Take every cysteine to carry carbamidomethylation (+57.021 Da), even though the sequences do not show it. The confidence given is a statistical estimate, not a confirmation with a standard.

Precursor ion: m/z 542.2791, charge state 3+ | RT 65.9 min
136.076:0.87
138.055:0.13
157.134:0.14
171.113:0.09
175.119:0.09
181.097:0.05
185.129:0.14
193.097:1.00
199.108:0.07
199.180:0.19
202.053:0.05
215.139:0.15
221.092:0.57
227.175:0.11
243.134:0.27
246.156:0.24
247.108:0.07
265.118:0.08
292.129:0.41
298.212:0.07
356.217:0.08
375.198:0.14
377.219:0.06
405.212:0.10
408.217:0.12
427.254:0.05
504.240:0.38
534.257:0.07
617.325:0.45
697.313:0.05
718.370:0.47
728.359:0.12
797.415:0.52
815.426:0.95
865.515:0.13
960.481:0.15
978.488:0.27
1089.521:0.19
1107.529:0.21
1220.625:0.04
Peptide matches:
  GYALIEYPTLEEAR (confidence 0.99)
Elemental formula: C74H113N17O24
Calculated mass: 1623.8144 Da
Explained intensity: 92%
Cleavages seen: 12 of 13
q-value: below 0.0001
Source protein: RRM domain-containing protein (SMACR_02945, A0A8S8ZZM1)
Peak assignments: 175.119 (y1), 246.156 (y2), 375.198 (y3), 504.240 (y4), 617.325 (y5), 718.370 (y6), 815.426 (y7), 408.217 (y7^2+), 978.488 (y8), 1107.529 (y9), 221.092 (b2), 292.129 (b3), 405.212 (b4), 797.415 (y7-H2O), 960.481 (y8-H2O), 1089.521 (y9-H2O), 193.097 (a2), 377.219 (a4), 157.134 (internal AL-CO), 171.113 (internal PT-CO), 181.097 (internal PT-H2O), 185.129 (internal AL), 199.108 (internal PT), 199.180 (internal LI-CO), 215.139 (internal TL), 227.175 (internal LI), 243.134 (internal IE), 298.212 (internal ALI), 356.217 (internal LIE), 427.254 (internal ALIE), 136.076 (imm(Y))

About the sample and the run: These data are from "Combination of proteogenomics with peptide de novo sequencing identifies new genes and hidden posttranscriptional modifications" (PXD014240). organism=Sordaria macrospora. Recorded for this sample: strain: R19027 (wild type); genotype: wild type; genome: PRJNA391581; material: mycelium; time: 7 days; medium: BMM liquid medium; method: trypsin digestion, pH 8. Enzymatic digestion was performed using trypsin.